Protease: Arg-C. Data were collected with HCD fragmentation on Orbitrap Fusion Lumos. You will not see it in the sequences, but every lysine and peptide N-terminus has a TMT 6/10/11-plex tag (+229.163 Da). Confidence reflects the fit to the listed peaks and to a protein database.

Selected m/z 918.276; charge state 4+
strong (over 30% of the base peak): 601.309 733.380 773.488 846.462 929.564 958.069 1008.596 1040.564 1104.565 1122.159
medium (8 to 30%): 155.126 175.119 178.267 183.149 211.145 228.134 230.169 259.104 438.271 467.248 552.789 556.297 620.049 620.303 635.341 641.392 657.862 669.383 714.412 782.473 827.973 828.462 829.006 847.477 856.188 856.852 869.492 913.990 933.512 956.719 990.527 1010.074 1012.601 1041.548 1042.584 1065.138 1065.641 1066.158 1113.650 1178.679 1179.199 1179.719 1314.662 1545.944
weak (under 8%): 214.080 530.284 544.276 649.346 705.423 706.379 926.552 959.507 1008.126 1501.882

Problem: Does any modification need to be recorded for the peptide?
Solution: Yes. Present: oxidation on M1.

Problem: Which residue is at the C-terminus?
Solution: Arginine, symbol R.

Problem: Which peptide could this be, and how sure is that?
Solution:
1. M[Oxidation]ENILSGNPLLNLTGPSQPQANFKVKR: 99%

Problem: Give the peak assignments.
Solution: b8+ (1104.565); y14++ (1008.596); y13++ (958.069); b4+ (733.380); b5+ (846.462); y16++ (1122.159); b8-CH4SO+ (1040.564); y12++ (929.564); y9++ (773.488); intact tag (230.169); y15++ M+1 (1065.641); int PL-CO (183.149); y9+ (1545.944); b5-H2O+ (828.462); b4-CH4SO+ (669.383); y17++ (1178.679); b3+ (620.303); int SGN (259.104); b7+ (990.527); y15++ (1065.138); int PL (211.145); b3-CH4SO+ (556.297); int NI (228.134); int NPLL (438.271); b6-CH4SO+ (869.492); y10-NH3++ (829.006); y16-NH3++ (1113.650); y1+ (175.119); y12+++ (620.049); y19+++ (856.188)

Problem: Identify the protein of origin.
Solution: Spliceosome-associated protein CWC15 homolog (CWC15, Q9P013, Homo sapiens), residues 160 to 186 (other genes whose proteins hold it: 1).